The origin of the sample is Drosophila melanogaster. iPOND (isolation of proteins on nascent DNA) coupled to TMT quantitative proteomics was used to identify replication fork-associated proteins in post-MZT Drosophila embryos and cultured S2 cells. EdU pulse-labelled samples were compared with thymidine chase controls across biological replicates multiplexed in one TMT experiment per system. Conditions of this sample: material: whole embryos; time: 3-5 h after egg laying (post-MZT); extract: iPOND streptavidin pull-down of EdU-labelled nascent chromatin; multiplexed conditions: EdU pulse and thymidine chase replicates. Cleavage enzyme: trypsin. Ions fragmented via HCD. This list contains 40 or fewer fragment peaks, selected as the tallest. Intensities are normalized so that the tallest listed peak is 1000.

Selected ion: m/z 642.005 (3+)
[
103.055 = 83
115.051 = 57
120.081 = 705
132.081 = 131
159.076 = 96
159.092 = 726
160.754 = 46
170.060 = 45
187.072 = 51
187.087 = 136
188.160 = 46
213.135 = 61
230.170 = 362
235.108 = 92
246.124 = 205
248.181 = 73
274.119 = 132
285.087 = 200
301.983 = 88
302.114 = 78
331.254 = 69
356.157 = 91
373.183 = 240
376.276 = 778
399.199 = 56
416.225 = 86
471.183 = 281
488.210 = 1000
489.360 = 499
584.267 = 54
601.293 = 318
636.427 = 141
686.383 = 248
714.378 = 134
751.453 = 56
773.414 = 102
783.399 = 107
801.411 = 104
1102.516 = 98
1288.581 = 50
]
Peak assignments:
488.210 → b4
376.276 → y1
159.092 → W immonium
120.081 → F immonium
489.360 → y2
230.170 → tag ion
601.293 → b5
471.183 → b4-NH3
686.383 → a6
373.183 → b3
246.124 → int. SW-CO
636.427 → y3
714.378 → b6
274.119 → int. SW
783.399 → b7-H2O
801.411 → b7
773.414 → a7
1102.516 → b9
159.076 → int. DA-CO
356.157 → b3-NH3
302.114 → int. WD
751.453 → y4
584.267 → b5-NH3
187.072 → int. DA
1288.581 → b11
Candidate peptides:
1. RTDDIISWDADFLK[+229.1629] [99%]
Formula: C84[13C]4H135N20[15N]O27
Share of listed intensity explained: 84%
Cleavages seen: 10 of 13
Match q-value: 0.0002
Species: Drosophila melanogaster
Neutral mass: 1922.993 Da